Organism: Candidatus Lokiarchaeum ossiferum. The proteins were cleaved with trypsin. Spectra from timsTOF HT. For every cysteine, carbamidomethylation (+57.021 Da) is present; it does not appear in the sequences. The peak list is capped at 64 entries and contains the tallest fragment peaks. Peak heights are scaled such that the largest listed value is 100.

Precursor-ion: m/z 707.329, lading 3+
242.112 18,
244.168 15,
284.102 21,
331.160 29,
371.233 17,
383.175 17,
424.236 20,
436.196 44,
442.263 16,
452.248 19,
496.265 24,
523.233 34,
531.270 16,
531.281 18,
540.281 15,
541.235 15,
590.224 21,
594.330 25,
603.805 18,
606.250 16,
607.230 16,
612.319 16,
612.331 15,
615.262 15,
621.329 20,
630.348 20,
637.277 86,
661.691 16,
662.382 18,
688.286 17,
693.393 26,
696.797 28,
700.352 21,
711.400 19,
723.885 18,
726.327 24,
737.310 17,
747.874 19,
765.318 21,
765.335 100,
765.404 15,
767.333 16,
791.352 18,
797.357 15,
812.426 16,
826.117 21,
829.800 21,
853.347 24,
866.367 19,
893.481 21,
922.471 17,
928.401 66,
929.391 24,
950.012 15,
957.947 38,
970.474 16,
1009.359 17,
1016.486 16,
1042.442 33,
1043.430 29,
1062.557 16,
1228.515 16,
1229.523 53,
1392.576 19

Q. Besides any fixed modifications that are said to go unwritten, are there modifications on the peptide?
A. No modifications to list.

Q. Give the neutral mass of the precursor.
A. 2118.965 Da [(m/z − 1.00728) × 3].

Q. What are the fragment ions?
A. y3 +TCR 436.20, y4 +S 523.23, y5 +N 637.28, y6 +Q 765.34, y6^2+ 383.18, y7 +Y 928.40, y8 +N 1042.44, y9 +W 1228.52, b4 331.16, b6 +SI 531.28, b7 +V 630.35, y9-17^2+ 606.25, y11-17^2+ 737.31, y16-17^2+ 957.95, b3-18 242.11, b7-18 612.33, b8-18 711.40, internal ASIV 371.23

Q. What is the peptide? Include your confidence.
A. {"STAASIVVYWNYQNSTCR": "99%"}

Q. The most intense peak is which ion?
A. The peak at m/z 765.335 is the ion y6, which here means the last 6 residues (QNSTCR), charge 1+.

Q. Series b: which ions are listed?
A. b4, b6 and b7.

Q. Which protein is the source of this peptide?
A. Protease 1 (P15636, Achromobacter lyticus), residues 269 to 286.

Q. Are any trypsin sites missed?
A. No missed sites.